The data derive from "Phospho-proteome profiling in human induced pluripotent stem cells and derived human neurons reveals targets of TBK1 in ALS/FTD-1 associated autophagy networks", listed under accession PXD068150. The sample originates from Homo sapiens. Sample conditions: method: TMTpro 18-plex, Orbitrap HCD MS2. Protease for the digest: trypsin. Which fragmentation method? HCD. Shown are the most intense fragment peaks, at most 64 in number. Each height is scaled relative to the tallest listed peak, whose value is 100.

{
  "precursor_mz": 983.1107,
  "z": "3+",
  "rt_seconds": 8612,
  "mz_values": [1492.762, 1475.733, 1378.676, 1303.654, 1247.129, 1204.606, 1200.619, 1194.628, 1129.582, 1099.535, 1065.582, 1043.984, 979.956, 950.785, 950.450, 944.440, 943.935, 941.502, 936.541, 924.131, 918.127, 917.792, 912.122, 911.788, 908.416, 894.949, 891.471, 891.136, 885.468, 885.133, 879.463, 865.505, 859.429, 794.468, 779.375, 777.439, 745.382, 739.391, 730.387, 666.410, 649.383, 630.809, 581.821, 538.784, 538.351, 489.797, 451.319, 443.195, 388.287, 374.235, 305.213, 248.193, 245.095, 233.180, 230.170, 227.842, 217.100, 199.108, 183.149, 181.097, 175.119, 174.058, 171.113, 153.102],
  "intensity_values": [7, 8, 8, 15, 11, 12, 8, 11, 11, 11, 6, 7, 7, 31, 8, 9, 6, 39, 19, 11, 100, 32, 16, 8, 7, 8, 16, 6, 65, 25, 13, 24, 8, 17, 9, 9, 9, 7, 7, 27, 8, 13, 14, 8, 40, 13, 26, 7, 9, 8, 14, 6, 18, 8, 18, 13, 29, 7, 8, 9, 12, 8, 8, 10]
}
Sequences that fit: {"(tmtpro)-S(ph)K(tmtpro)GDS(ph)DIS(ph)DEEAAQQSK(tmtpro)": "98%"}
PTMs: a TMTpro tag on the N-terminus, phosphorylation on S1, a TMTpro tag on K2, phosphorylation on S5, phosphorylation on S8 and a TMTpro tag on K17 | Molecular formula: C94[13C]21H193N24[15N]6O52P3 | Precursor mass error: -0.6 ppm | Explained intensity: 26% | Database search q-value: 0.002 | Order not fixed by the main ion series: S1-D4, S5-D9
Fragment annotation:
  305.213 whole tag
  451.319 y1
  489.797 b4-H3PO4++
  538.351 y2
  538.784 b4++
  630.809 b6-H3PO4++
  649.383 y3-NH3
  666.410 y3
  777.439 y4-NH3
  794.468 y4
  865.505 y5
  936.541 y6
  950.450 precursor-H3PO4+++
  1065.582 y7
  1194.628 y8
  1378.676 y10-H3PO4